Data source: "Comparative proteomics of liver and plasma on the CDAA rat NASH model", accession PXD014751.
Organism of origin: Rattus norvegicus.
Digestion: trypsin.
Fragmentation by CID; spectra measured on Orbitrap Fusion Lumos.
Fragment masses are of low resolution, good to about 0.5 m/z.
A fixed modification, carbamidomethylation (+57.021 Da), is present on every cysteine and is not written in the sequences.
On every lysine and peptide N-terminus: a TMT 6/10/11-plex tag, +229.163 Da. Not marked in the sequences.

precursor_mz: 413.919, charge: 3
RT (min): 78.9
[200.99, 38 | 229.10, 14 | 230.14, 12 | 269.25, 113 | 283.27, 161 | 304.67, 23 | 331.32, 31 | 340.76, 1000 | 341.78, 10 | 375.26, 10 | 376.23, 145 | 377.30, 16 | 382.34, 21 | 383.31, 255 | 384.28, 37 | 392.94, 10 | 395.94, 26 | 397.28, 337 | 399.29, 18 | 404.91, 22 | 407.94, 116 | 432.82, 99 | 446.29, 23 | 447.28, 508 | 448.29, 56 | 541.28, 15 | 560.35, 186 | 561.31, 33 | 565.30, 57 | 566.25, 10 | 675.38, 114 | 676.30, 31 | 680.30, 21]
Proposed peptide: TPHDIAK 0.99
Mods: only the fixed ones; Intensity explained: 83%; Bond coverage: 5 of 6; Protein match: Sorbitol dehydrogenase (Sord, P27867); Species: Rattus norvegicus; Neutral mass: 1238.735 Da; Termini: one end was not made by the enzyme; Order taken from the database: P2-H3
Peaks accounted for: 376.23 -> y1, 447.28 -> y2, 560.35 -> y3, 675.38 -> y4, 331.32 -> b1, 565.30 -> b3, 283.27 -> b3^2, 680.30 -> b4, 340.76 -> b4^2, 397.28 -> b5^2, 432.82 -> b6^2, 446.29 -> y6-H2O^2, 407.94 -> p-H2O^3, 377.30 -> y1+i, 448.29 -> y2+i, 561.31 -> y3+i, 566.25 -> b3+i, 676.30 -> y4+i